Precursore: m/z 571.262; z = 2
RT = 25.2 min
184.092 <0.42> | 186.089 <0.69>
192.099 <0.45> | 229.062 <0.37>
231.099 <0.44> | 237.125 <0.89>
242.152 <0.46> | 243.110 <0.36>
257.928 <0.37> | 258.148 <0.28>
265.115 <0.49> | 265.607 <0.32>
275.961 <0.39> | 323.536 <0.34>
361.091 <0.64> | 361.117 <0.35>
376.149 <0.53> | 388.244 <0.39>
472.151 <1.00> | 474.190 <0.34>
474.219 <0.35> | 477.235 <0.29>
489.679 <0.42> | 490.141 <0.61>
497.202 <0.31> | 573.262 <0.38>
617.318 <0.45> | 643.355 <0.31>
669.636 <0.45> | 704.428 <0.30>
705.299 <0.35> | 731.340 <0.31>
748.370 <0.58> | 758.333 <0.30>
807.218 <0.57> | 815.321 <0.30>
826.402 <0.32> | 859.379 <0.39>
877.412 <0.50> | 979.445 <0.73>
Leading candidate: YTEMNDLQK
Reliability: 0.80
Observed mass: 1140.509 Da
Annotated peaks:
237.125 a2
258.148 y2-NH3
265.115 b2
361.117 int. MND
376.149 b3-H2O
617.318 y5
731.340 y6-NH3
748.370 y6
877.412 y7

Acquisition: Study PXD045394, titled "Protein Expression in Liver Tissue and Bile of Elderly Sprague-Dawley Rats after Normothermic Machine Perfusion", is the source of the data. The sample was prepared from Rattus norvegicus. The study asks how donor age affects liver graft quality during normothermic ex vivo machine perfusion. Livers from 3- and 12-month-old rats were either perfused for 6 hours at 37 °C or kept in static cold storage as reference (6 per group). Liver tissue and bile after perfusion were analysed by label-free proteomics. Sample conditions: strain: Sprague-Dawley; material: liver tissue. Proteolysis: trypsin. For these measurements the instrument was impact II.